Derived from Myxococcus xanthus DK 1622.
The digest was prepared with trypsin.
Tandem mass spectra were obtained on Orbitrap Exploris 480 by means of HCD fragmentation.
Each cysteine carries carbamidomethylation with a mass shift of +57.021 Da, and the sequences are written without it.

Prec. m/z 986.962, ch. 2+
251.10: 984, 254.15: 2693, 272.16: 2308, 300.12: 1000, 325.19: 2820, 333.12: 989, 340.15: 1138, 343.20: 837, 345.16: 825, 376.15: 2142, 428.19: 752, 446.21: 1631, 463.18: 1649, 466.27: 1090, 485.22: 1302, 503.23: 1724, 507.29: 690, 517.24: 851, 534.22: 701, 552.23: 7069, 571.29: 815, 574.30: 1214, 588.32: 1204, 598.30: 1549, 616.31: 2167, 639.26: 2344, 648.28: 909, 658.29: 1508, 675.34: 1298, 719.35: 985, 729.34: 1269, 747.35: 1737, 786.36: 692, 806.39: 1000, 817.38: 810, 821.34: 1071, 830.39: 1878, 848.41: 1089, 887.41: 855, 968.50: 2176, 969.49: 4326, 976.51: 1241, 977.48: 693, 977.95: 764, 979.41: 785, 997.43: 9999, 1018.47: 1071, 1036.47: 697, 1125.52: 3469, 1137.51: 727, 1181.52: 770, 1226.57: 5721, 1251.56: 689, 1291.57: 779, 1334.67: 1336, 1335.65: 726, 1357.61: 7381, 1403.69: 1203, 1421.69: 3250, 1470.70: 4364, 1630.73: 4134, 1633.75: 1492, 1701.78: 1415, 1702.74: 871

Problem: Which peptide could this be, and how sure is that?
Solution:
1. VATACLMTKPGGFSPDYSA, probability 0.99

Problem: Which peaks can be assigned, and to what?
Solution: y(10) 997.43; y(13) 1357.61; y(5) 552.23; y(12) 1226.57; y(14) 1470.70; y(15) 1630.73; y(11) 1125.52; b(14) 1421.69; b(4)-H2O 325.19; b(3)-H2O 254.15; y(6) 639.26; b(3) 272.16; b(6) 616.31; internal PDY 376.15; b(8)-H2O 830.39; b(7) 747.35; b(5) 503.23; internal SPDY 463.18; internal TACL 446.21; b(6)-H2O 598.30; y(16) 1701.78; b(13) 1334.67; b(5)-H2O 485.22; b(7)-H2O 729.34; a(6) 588.32; b(14)-H2O 1403.69; y(3) 340.15; b(8) 848.41; internal SPD 300.12; internal TAC 333.12; a(7) 719.35; internal YS 251.10; b(4) 343.20; internal ACL 345.16; y(10)-H2O 979.41; y(5)-H2O 534.22